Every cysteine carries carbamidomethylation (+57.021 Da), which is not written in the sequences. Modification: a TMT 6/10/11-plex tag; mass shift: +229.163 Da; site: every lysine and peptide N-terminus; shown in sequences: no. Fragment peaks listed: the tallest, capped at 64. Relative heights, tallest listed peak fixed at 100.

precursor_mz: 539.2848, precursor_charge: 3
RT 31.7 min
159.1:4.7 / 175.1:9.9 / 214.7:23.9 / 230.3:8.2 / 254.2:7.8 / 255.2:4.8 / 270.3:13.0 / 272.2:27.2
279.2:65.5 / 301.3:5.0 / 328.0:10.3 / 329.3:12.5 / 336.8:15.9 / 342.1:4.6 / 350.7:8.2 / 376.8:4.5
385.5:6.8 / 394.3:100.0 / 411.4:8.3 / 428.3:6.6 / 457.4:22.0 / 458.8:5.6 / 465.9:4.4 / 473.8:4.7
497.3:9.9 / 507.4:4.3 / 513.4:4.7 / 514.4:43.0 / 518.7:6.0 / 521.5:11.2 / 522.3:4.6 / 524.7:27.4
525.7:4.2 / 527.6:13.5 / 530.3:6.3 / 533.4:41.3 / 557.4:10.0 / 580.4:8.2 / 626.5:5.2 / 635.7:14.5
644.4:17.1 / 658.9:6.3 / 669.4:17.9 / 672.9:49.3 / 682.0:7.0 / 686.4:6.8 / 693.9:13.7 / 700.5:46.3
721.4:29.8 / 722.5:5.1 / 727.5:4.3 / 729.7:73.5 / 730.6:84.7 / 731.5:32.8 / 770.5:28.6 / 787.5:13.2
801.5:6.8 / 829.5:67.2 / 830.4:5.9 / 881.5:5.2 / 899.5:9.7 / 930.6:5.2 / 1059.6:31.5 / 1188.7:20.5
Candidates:
#1 VQGWETEERPR, 99%
Mods: only the fixed ones; Elemental formula: C67[13C]4H111N20[15N]O22; Monoisotopic mass: 1614.8317 Da; Precursor error: +0.5 ppm; Intensity explained: 63%; Cleavages seen: 10 of 10; Source protein: Peroxiredoxin-4 (PRDX4, Q13162); Position in protein: 35-45; Cleavage: one end was not made by the enzyme; Residues the ladder does not order: none
Fragment assignments:
159.1:4.7 = imm(W) / 175.1:9.9 = y1 / 214.7:23.9 = y3++ / 230.3:8.2 = unknown / 254.2:7.8 = y2-H2O / 255.2:4.8 = unknown / 270.3:13.0 = unknown / 272.2:27.2 = y2
279.2:65.5 = y4++ / 301.3:5.0 = a1 / 328.0:10.3 = unknown / 329.3:12.5 = b1 / 336.8:15.9 = unknown / 342.1:4.6 = unknown / 350.7:8.2 = unknown / 376.8:4.5 = unknown
385.5:6.8 = unknown / 394.3:100.0 = y6++ / 411.4:8.3 = y3-NH3 / 428.3:6.6 = y3 / 457.4:22.0 = b2 / 458.8:5.6 = y7++ / 465.9:4.4 = b6++ / 473.8:4.7 = unknown
497.3:9.9 = b3-NH3 / 507.4:4.3 = unknown / 513.4:4.7 = unknown / 514.4:43.0 = b3 / 518.7:6.0 = unknown / 521.5:11.2 = b7-H2O++ / 522.3:4.6 = unknown / 524.7:27.4 = unknown
525.7:4.2 = unknown / 527.6:13.5 = unknown / 530.3:6.3 = b7++ / 533.4:41.3 = p-H2O+++ / 557.4:10.0 = y4 / 580.4:8.2 = y9++ / 626.5:5.2 = unknown / 635.7:14.5 = unknown
644.4:17.1 = y10++ / 658.9:6.3 = unknown / 669.4:17.9 = y5-NH3 / 672.9:49.3 = b9++ / 682.0:7.0 = unknown / 686.4:6.8 = y5 / 693.9:13.7 = unknown / 700.5:46.3 = b4
721.4:29.8 = b10++ / 722.5:5.1 = unknown / 727.5:4.3 = unknown / 729.7:73.5 = unknown / 730.6:84.7 = unknown / 731.5:32.8 = unknown / 770.5:28.6 = unknown / 787.5:13.2 = y6
801.5:6.8 = unknown / 829.5:67.2 = b5 / 830.4:5.9 = b5 iso1 / 881.5:5.2 = unknown / 899.5:9.7 = y7-NH3 / 930.6:5.2 = b6 / 1059.6:31.5 = b7 / 1188.7:20.5 = b8

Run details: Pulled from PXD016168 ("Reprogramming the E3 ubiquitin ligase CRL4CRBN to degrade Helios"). The sample analysed here came from Homo sapiens. Experimental condition: run type: fraction series; strain: Jurkat; material: cells; health: T-cell acute lymphoblastic leukemia cell line; time: 4 hours; tmt channels: vehicle (DMSO) x3, ALV1 1 µM, ALV2 1 µM; fraction: 15. Proteolytic enzyme: trypsin. Acquired on Orbitrap Fusion Lumos with CID. Low-resolution MS/MS; allow 0.5 m/z on fragment masses.